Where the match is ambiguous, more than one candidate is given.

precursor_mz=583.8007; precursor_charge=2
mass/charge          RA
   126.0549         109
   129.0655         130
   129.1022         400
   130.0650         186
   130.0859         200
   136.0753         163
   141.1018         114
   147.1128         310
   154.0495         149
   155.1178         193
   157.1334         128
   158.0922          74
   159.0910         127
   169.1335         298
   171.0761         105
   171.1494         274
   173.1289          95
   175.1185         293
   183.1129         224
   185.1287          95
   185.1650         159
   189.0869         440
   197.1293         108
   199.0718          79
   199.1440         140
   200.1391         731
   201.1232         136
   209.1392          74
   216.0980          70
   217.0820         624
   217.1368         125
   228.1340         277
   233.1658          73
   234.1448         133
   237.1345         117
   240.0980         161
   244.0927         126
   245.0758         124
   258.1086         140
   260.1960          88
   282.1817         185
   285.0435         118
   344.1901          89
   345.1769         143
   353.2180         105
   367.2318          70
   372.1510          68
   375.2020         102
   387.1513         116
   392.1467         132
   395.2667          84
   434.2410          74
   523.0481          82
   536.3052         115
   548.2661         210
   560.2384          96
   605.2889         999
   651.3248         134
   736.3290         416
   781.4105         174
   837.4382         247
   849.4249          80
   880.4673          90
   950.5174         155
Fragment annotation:
* 217.08 = b_2
* 189.09 = a_2
* 129.10 = y_1-H2O
* 147.11 = y_1
* 837.44 = y_7
* 130.09 = y_1-NH3
* 950.52 = y_8
* 651.32 = y_5
* 392.15 = int. DEF
* 536.31 = y_4
* 260.20 = y_2
* 199.07 = b_2-H2O
Candidate peptides:
1. SELSVDEFLK (near certain, 99%)
Molecular formula: C52H83N11O19
Theoretical neutral mass: 1165.5867 Da
Precursor error: +0.2 ppm
Explained intensity: 25%
From protein: Carbamoyl phosphate synthase small chain (carA, A0A0B6ATS9)
Position in protein: 92-101
Species: Priestia megaterium

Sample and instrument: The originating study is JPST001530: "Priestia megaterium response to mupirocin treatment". Sample organism: Priestia megaterium NBRC 15308 = ATCC 14581. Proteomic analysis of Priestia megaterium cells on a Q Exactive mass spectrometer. Sample details: strain: NBRC 15308 (ATCC 14581). Cleavage enzyme: trypsin. Data were collected on Q Exactive.